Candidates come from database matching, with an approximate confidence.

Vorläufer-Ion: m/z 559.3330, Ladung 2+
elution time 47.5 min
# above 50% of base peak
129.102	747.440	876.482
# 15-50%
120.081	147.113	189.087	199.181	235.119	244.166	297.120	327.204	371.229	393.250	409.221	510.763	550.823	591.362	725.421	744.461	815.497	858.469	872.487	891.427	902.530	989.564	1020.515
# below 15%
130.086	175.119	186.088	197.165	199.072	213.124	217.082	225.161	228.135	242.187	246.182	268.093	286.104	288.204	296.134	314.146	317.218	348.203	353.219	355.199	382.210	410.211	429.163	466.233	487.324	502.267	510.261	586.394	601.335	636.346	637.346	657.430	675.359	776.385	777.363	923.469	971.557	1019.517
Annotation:
y(1) +K 147.113
y(2) +V 246.182
y(3) +F 393.250
y(7) 747.440
y(8) +E 876.482
y(9) +L 989.564
b(2) +KL 242.187
b(3) +E 371.229
b(7) 725.421
b(8) +F 872.487
b(9) +V 971.557
y(1)-H2O 129.102
y(1)-NH3 130.086
y(8)-H2O 858.469
b(2)-NH3 225.161
b(3)-H2O 353.219
precursor-NH3²⁺ 550.823
int. PSGI 355.199
int. PSGIF 502.267
int. PSGIFV 601.335
immonium F 120.081
Match: KLEPSGIFVK
Assignment confidence: secure, 99%
Could also be: n/a
Elemental formula: C53H88N12O14 | Calculated monoisotopic mass: 1116.6543 Da | Mass error: -2.5 ppm | Bond coverage: 6 of 9 | Species: Homo sapiens

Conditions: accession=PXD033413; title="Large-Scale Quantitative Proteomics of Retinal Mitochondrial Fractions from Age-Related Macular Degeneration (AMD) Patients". Material from Homo sapiens was analysed. Enzyme: trypsin. Spectra were acquired on Orbitrap Fusion Lumos.